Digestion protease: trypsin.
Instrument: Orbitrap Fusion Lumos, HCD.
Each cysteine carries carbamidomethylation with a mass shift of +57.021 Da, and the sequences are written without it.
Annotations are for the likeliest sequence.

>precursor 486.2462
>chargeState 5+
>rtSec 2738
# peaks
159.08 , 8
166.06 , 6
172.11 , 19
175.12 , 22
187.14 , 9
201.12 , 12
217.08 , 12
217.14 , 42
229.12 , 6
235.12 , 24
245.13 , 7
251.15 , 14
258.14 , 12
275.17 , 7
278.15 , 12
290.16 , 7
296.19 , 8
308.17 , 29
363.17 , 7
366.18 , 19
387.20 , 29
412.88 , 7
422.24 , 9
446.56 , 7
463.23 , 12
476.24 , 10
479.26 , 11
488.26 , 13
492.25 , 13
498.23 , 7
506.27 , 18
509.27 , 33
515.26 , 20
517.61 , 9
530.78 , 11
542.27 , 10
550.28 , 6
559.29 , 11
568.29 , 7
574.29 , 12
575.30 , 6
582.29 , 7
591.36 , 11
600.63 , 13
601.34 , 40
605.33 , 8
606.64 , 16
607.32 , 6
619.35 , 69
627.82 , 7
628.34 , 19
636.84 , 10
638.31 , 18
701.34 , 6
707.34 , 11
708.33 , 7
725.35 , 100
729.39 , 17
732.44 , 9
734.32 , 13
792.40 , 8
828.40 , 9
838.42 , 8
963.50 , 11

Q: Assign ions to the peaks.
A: 175.12 (y1) | 217.14 (a2) | 245.13 (b2) | 366.18 (int DLH) | 387.20 (y3) | 463.23 (int DLHP) | 479.26 (int IDLH) | 498.23 (y4-NH3) | 515.26 (y4) | 530.78 (y9 2+) | 550.28 (y10-H2O 2+) | 559.29 (y10 2+) | 574.29 (y15 3+) | 606.64 (y16 3+) | 627.82 (y11 2+) | 628.34 (y5) | 638.31 (b17 3+) | 701.34 (int PHLN(deam)TH) | 707.34 (b6) | 729.39 (y6) | 792.40 (y14 2+) | 963.50 (y8)

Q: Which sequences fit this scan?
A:
1. MIDLHPHLN(deam)THGPPHTLQPDR, probability 95%

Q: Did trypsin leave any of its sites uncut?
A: The peptide contains none.

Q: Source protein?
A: Sickle tail protein (Skt, A2AQ25), residues 483 to 503; it is shared, with other genes numbering 1.

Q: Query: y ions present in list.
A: y1, y3, y4, y5, y6, y8, y9, y10, y11, y14, y15 and y16.

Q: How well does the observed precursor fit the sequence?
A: That is an error of +1.3 ppm, since the calculated m/z is 486.2455.